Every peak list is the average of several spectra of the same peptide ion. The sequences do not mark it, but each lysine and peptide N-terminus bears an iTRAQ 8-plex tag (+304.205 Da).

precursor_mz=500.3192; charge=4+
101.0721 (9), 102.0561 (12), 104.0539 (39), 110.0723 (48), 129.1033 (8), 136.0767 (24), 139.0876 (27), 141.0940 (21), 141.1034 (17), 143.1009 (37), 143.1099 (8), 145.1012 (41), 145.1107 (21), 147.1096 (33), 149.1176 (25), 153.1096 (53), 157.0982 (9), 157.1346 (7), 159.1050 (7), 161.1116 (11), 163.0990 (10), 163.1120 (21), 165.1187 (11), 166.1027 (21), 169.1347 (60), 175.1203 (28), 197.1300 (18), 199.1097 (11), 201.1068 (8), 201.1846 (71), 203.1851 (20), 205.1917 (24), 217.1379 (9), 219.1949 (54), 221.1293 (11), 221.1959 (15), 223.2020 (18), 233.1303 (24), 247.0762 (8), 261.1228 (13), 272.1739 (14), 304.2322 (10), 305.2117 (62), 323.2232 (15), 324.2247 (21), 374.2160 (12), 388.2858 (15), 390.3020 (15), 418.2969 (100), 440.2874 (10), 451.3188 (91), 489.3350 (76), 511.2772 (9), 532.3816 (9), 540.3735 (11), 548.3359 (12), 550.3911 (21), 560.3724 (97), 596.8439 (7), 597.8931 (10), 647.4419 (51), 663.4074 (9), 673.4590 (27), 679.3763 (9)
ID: IAALMDKPVK, probability 99%
Fragment annotation:
  451.3188 y(1)
  550.3911 y(2)
  647.4419 y(3)
  324.2247 y(3)++
  540.3735 y(4)++
  597.8931 y(5)++
  663.4074 y(6)++
  418.2969 b(1)
  489.3350 b(2)
  560.3724 b(3)
  673.4590 b(4)
  390.3020 a(1)
  532.3816 a(3)
  679.3763 int(MDK)
  104.0539 M immonium
  305.2117 intact tag

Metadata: The sample material stems from Escherichia coli. Fragmentation: HCD.